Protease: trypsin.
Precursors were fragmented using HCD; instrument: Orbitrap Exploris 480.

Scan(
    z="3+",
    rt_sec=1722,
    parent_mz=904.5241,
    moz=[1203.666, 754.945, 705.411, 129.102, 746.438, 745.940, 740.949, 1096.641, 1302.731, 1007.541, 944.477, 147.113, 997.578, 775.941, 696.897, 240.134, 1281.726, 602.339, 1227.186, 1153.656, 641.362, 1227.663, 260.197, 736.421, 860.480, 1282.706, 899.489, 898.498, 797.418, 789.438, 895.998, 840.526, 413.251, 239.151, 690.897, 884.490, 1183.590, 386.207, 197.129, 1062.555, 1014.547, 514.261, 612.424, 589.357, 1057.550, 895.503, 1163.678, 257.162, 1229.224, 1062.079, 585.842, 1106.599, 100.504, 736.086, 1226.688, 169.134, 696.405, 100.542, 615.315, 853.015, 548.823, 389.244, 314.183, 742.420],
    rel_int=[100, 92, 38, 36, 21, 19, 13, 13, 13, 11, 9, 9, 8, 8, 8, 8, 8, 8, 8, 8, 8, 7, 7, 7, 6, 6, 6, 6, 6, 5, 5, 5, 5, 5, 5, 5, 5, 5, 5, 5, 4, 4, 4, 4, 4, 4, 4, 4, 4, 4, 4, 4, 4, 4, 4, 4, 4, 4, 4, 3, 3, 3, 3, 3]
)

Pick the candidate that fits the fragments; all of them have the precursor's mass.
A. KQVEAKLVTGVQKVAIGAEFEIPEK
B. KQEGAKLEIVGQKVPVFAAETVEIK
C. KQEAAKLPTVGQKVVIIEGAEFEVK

KQEGAKLEIVGQKVPVFAAETVEIK, labeled B.

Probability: 99%
Marked peaks: y1-18 at 129.102; y1 at 147.113; VP-28 internal at 169.134; VP internal at 197.129; b2-18 at 239.151; b2-17 at 240.134; b2 at 257.162; y2 at 260.197; GQK internal at 314.183; b3 at 386.207; y3 at 389.244; VGQK internal at 413.251; b5 at 514.261; b10^2+ at 548.823; y5 at 589.357; y11^2+ at 602.339; PVFAAE internal at 615.315; b12^2+ at 641.362; b13-18^2+ at 696.405; b13-17^2+ at 696.897; b13^2+ at 705.411; b14-18^2+ at 745.940; b14-17^2+ at 746.438; b14^2+ at 754.945; y7 at 789.438; b16^2+ at 853.015; y8 at 860.480; b8 at 884.490; precursor-18^3+ at 898.498; b9 at 997.578; y9 at 1007.541; b10 at 1096.641; y10 at 1106.599; b11 at 1153.656; y22^2+ at 1163.678; y11 at 1203.666; b23^2+ at 1226.688; b23^2+ 13C at 1227.186; b12 at 1281.726; y12 at 1302.731